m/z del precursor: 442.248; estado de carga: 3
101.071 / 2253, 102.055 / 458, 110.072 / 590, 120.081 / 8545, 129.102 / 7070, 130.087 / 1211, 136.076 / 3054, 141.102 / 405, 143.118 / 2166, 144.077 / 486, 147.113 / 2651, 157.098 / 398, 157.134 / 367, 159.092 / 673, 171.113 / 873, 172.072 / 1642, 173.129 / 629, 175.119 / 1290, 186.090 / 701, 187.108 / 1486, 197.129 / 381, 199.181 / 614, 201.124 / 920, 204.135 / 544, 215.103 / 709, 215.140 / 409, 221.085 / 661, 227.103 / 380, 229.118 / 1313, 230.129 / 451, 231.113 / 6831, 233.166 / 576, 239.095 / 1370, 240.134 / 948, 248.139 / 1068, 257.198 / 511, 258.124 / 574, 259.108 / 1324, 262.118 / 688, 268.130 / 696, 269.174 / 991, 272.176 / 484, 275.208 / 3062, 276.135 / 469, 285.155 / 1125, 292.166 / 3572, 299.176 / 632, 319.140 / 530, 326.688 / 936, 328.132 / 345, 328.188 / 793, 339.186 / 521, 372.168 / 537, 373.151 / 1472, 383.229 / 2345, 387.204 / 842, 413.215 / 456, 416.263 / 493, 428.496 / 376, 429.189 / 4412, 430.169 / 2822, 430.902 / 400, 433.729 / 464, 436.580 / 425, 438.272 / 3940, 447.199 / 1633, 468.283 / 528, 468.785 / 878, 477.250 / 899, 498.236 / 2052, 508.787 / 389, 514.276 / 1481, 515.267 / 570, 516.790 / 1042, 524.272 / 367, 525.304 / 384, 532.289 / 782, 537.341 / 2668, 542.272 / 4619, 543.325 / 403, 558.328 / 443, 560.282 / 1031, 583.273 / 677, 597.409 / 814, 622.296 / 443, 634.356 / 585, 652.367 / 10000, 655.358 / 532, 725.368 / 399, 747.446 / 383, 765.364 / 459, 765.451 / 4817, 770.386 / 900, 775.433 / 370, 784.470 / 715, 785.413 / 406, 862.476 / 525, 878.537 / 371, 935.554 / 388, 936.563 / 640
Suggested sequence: unknown

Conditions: The sample: organism: Phelipanche ramosa; material: seeds. Proteolysis was carried out with trypsin. Instrument used: Orbitrap Exploris 240. Fragmentation used: HCD.